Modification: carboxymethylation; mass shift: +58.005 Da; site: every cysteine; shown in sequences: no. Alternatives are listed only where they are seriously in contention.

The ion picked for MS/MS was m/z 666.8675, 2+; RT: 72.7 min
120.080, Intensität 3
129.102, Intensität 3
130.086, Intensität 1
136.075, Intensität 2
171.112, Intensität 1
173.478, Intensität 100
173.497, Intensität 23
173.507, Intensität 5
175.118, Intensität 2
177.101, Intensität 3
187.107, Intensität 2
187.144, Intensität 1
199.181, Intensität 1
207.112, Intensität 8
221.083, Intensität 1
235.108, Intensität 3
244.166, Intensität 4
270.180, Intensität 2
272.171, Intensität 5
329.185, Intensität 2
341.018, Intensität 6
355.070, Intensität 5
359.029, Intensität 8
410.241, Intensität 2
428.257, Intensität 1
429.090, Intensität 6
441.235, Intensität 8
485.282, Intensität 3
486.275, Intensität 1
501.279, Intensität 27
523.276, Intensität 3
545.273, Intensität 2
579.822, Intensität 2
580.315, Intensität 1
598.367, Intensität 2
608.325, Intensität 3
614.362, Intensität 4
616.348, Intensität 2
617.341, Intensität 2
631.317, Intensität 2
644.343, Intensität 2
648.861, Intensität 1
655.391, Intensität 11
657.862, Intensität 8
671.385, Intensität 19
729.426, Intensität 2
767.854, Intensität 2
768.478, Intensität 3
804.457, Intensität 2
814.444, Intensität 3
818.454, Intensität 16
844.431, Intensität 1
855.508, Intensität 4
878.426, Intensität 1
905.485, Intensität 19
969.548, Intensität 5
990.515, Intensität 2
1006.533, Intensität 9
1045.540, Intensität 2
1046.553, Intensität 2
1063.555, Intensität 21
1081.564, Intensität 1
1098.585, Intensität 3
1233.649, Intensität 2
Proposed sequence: VGIGTSFGLPQTR
Posterior probability: 0.99
Modified residues: none; Theoretical neutral mass: 1331.7197 Da; Mass error: +0.5 ppm; Share of listed intensity explained: 39%; Backbone bonds with an ion: 9 of 12; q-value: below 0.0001; Neutral mass: 1331.720 Da; Stretches of unproven order: G2-I3, P10-T12
Annotated peaks: 175.118 = y1 | 501.279 = y4 | 614.362 = y5 | 671.385 = y6 | 818.454 = y7 | 905.485 = y8 | 1006.533 = y9 | 1063.555 = y10 | 1233.649 = y12 | 270.180 = b3 | 1045.540 = y10-H2O | 523.276 = y10-H2O²⁺ | 579.822 = y11-H2O²⁺ | 580.315 = y11-NH3²⁺ | 608.325 = y12-H2O²⁺ | 410.241 = b5-H2O | 644.343 = b7-H2O | 814.444 = b9-H2O | 129.102 = a2 | 657.862 = precursor-H2O²⁺ | 329.185 = int. GIGT | 120.080 = immonium F | 1046.553 = y10-H2O M+1

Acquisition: Species of origin: Sus scrofa. The sample: material: vocal fold; treatment: decellularized. Proteins were cut into peptides with trypsin. Source instrument: Orbitrap Fusion.